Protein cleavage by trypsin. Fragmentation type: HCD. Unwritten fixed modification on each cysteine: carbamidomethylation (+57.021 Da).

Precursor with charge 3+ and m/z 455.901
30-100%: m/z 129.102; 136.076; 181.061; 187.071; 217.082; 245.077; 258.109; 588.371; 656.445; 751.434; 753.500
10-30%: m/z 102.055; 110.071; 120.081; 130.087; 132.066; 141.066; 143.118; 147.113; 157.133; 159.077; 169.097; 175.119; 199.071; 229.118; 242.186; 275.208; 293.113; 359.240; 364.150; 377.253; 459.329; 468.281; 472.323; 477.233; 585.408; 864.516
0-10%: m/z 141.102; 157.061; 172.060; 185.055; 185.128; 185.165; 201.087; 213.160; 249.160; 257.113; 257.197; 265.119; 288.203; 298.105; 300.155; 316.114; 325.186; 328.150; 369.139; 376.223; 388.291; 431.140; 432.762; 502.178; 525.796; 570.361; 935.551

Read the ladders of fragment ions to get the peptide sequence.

The precursor has m/z 455.901 and charge 3+, which gives a neutral mass of 1364.681 Da.

y ladder as read from the C-terminus, with water plus a proton (19.018) as the base:
y1 147.113: +128.095 = K
y2 275.208: +128.095 = K
y3 388.291: +113.083 = L/I
y4 459.329: +71.038 = A
y5 588.371: +129.042 = E
y6 751.434: +163.063 = Y
y7 864.516: +113.082 = L/I
y8 935.551: +71.035 = A
From the end of the y ladder to the whole peptide (MH+): 430.14 = an unassigned stretch

Reading from the N-terminal end, the b series starts at a proton (1.007):
b2 245.077: +244.070 = a gap (could be D + E, or M(+15.99) + P, in either order)
b3 316.114: +71.037 = A
b4 431.140: +115.026 = D
b5 502.178: +71.038 = A

So far the sequence reads [gap 244.070]ADALYEALKK, with masses in place of the unread parts. Any L could be I.

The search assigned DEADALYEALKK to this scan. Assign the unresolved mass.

The gap of 244.070 is DE, calculated 244.070.
Its calculated mass is 1364.682 Da, and the precursor gives 1364.681.

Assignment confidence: 99%
Peak annotations: 102.06 is imm(E), 129.10 is y1-H2O, 130.09 is y1-NH3, 136.08 is imm(Y), 147.11 is y1, 157.13 is internal AL-CO, 159.08 is internal AD-CO, 185.13 is internal AL, 187.07 is internal AD, 201.09 is internal EA, 217.08 is a2, 242.19 is internal LK, 245.08 is b2, 257.20 is y2-H2O, 258.11 is internal ADA, 265.12 is internal YE-CO, 275.21 is y2, 293.11 is internal YE, 298.11 is b3-H2O, 300.16 is internal DAL, 316.11 is b3, 364.15 is internal YEA, 376.22 is y6++, 388.29 is y3, 431.14 is b4, 432.76 is y7++, 459.33 is y4, 468.28 is y8++, 477.23 is internal ALYE, 502.18 is b5, 525.80 is y9++, 570.36 is y5-H2O, 588.37 is y5, 751.43 is y6, 864.52 is y7, 935.55 is y8